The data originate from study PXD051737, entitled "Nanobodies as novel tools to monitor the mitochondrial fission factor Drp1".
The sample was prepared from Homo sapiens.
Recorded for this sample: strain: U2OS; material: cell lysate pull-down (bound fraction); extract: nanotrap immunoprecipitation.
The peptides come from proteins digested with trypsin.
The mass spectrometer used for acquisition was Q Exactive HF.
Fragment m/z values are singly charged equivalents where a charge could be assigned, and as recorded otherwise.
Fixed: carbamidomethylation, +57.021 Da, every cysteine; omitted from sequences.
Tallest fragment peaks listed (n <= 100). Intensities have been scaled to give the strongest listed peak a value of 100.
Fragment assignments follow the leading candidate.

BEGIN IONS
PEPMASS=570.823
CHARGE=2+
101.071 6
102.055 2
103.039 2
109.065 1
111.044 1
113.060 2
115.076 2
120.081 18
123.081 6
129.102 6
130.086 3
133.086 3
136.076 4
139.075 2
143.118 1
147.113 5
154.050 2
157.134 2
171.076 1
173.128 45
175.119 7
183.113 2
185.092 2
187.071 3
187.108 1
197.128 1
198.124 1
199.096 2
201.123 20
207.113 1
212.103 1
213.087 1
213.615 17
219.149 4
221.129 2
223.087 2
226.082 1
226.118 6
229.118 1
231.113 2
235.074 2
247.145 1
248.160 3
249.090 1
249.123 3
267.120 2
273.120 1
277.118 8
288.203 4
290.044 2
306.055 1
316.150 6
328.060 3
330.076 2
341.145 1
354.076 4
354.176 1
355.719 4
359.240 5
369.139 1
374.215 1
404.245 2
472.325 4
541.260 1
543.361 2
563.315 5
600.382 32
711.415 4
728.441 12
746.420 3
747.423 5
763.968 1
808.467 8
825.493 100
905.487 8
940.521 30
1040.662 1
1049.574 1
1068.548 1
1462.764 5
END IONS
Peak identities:
mz,ion
101.071,Q immonium
173.128,a2
175.119,y1
183.113,b2-H2O
185.092,internal DP-CO
198.124,internal PQ-CO
201.123,b2
213.087,internal DP
226.118,internal PQ
288.203,y2
316.150,b3
341.145,internal DPQ
354.176,internal PQGA
359.240,y3
472.325,y4
541.260,b5
543.361,y5
600.382,y6
711.415,y7-NH3
728.441,y7
808.467,y8-NH3
825.493,y8
940.521,y9
Proposed peptide: TVDPQGALAIR
Confidence: 0.99
Mods: none | Molecular formula: C49H85N15O16 | Theoretical neutral mass: 1139.6299 Da | From protein: Importin-9 (IPO9, Q96P70) | Location: 64-74